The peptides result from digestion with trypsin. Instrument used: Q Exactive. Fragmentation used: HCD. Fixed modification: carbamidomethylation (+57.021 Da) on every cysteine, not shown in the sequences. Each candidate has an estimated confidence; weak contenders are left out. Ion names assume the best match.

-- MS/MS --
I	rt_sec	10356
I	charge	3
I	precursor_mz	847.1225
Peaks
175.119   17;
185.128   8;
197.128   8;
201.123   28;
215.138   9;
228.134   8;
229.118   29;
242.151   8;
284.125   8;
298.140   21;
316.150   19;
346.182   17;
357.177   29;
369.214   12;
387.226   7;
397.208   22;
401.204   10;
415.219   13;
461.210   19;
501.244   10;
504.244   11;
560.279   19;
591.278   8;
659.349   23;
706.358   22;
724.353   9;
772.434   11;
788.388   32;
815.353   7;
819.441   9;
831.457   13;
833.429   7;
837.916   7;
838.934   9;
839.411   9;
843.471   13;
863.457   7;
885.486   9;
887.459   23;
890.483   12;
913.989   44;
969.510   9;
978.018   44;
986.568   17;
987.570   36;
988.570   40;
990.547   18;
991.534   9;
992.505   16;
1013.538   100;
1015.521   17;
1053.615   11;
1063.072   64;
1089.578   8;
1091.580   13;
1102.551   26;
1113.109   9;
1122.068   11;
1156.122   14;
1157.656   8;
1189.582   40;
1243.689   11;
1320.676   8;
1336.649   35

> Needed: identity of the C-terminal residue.
Residue: arginine (R).

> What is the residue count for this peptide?
23 residues in total.

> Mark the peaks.
y1 +R at 175.119; y5 at 659.349; y6 +I at 772.434; y7 +A at 843.471; y8 +F at 990.547; y11 +GPV at 1243.689; y15++ at 885.486; y16++ +G at 913.989; y17++ +Q at 978.018; y18++ +A at 1013.538; y19++ +V at 1063.072; y21++ +SV at 1156.122; b2 +LD at 229.118; b3 +S at 316.150; b4 +V at 415.219; y17-NH3++ at 969.510; b3-H2O at 298.140; b4-H2O at 397.208; a2 at 201.123; a4 at 387.226; internal AI at 185.128; internal PV at 197.128; internal QV at 228.134; internal EQV at 357.177; internal DSVV at 401.204

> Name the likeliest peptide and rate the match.
LDSVVAQGCRPIGPVFAIEQVQR, 99%